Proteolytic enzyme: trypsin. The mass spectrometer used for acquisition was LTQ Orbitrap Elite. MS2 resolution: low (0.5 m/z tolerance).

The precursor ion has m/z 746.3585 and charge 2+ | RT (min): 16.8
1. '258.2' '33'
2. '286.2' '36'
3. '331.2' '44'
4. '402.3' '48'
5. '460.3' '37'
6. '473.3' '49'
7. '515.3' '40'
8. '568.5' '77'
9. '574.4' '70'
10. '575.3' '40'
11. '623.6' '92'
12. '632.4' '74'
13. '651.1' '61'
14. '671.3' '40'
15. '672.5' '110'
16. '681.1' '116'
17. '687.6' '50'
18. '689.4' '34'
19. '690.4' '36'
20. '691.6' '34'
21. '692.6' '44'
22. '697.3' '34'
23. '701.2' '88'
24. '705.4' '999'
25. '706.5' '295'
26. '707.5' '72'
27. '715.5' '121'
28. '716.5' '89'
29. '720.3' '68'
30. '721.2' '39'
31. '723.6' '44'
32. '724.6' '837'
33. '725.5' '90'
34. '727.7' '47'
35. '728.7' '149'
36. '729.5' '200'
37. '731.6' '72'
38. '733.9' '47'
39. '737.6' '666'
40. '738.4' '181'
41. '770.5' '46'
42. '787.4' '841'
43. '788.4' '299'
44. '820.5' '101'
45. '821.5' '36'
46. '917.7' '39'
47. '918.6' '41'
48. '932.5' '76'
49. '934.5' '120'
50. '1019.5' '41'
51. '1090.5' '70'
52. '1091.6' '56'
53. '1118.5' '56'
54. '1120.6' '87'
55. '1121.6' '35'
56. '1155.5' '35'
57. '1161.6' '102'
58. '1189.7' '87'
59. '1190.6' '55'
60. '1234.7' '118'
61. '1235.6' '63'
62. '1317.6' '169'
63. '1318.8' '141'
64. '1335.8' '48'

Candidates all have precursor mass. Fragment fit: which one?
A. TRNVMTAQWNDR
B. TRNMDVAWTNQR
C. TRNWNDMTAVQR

Choice C, TRNWNDMTAVQR. Matching the b and y ions to the spectrum gives 4 for A, 6 for B and 16 for C.

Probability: 0.99
Fragment ions: y6 (705.4) | b6 (787.4) | precursor-H2O++ (737.6) | b6 iso1 (788.4) | y6 iso1 (706.5) | b11 (1317.6) | b11 iso1 (1318.8) | y8 (934.5) | y10 (1234.7) | b5 (672.5) | a10 (1161.6) | y7 (820.5) | b10 (1189.7) | y9 (1120.6) | y5 (574.4) | b9 (1090.5) | y10 iso1 (1235.6) | b9 iso1 (1091.6) | b10 iso1 (1190.6) | y4 (473.3) | y3 (402.3) | b6-NH3 (770.5) | b8 (1019.5) | b7 (918.6) | y2-NH3 (286.2) | y7 iso1 (821.5) | y9 iso1 (1121.6) | b2 (258.2)